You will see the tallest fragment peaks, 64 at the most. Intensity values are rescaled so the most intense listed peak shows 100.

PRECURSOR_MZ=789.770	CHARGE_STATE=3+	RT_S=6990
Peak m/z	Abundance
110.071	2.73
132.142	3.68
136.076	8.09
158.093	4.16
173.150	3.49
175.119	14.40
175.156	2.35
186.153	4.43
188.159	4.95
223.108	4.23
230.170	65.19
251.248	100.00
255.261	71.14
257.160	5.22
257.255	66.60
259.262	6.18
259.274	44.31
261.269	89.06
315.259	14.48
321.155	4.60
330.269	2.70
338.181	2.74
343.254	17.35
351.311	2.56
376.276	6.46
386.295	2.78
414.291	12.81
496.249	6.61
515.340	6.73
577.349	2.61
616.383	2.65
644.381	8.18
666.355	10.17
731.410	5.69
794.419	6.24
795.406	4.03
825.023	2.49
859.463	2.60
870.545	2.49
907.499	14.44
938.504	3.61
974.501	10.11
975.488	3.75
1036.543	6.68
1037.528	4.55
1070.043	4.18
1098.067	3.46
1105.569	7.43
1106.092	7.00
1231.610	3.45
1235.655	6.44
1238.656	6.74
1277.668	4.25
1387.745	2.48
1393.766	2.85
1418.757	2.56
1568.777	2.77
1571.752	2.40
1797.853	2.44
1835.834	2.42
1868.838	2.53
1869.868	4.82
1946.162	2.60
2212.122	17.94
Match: [TMT6plex]-LATESQDK[TMT6plex]ELQGIASYR (very strong)
PTMs: a TMT 6/10/11-plex tag on the N-terminus and a TMT 6/10/11-plex tag on K8 | Molecular formula: C97[13C]8H173N25[15N]2O34 | Bonds covered: 14 of 16 | Source protein: Tetratricopeptide repeat protein 29 (MGAL_10B037325, A0A8B6CZ75) | Location: 454-470 | Species: Mytilus galloprovincialis | Observed mass: 2366.288 Da | Residues whose order the peaks leave open: G12-I13, A14-S15
Annotation: 136.08 -> imm Y, 158.09 -> y1-NH3, 175.12 -> y1, 230.17 -> tag ion, 315.26 -> a1, 321.16 -> y2-NH3, 338.18 -> y2, 343.25 -> b1, 386.30 -> a2, 414.29 -> b2, 496.25 -> y4, 515.34 -> b3, 616.38 -> a4, 644.38 -> b4, 666.36 -> y6, 731.41 -> b5, 794.42 -> y7, 859.46 -> b6, 907.50 -> y8, 974.50 -> b7, 1036.54 -> y9

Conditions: The sample was taken from Mytilus galloprovincialis. Conditions of this sample: run type: fraction series; material: gills; mixed conditions: control, solvent control (acetone) and TDCPP 10 µg/L at 7 and 28 days; extract: high pH reversed-phase peptide fraction; fraction: fraction 4. The peptides result from digestion with trypsin. Data were collected on LTQ Orbitrap Elite.